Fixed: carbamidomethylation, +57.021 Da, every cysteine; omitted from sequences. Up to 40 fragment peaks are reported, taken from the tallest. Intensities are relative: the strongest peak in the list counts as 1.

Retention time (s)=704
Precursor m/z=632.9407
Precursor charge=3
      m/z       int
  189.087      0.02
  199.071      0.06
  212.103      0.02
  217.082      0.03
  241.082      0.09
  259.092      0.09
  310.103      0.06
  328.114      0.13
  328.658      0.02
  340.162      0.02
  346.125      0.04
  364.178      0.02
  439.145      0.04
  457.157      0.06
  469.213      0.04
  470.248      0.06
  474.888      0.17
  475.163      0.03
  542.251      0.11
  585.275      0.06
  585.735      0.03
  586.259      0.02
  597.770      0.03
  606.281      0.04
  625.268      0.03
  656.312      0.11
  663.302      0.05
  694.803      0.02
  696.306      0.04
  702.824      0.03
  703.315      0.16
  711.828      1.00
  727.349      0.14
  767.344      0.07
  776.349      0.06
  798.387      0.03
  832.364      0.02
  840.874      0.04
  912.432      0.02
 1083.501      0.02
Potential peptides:
- ESEEPNQGNNAAADTGHR: 99%
Molecular formula: C73H113N27O33
Mass error: +0.5 ppm
Share of listed intensity explained: 87%
Bonds covered: 12 of 17
Measured neutral mass: 1895.800 Da
Peak annotations: a(2) 189.09 | b(2)-H2O 199.07 | PN internal 212.10 | b(2) 217.08 | EE-H2O internal 241.08 | EE internal 259.09 | b(3)-H2O 328.11 | y(6) 2+ 328.66 | PNQ internal 340.16 | b(3) 346.13 | y(7) 2+ 364.18 | b(4)-H2O 457.16 | y(4) 470.25 | b(4) 475.16 | y(11) 2+ 542.25 | y(5) 585.28 | y(12)-NH3 2+ 597.77 | y(12) 2+ 606.28 | PNQGNN internal 625.27 | y(6) 656.31 | y(13) 2+ 663.30 | y(14)-H2O 2+ 702.82 | y(14)-NH3 2+ 703.32 | y(14) 2+ 711.83 | y(7) 727.35 | y(15)-H2O 2+ 767.34 | y(15) 2+ 776.35 | y(8) 798.39 | y(16)-NH3 2+ 832.36 | y(16) 2+ 840.87 | y(9) 912.43 | y(11) 1083.50

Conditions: Sample details: run type: standard. The peptide ions were fragmented by HCD. Origin: chemical peptide synthesis.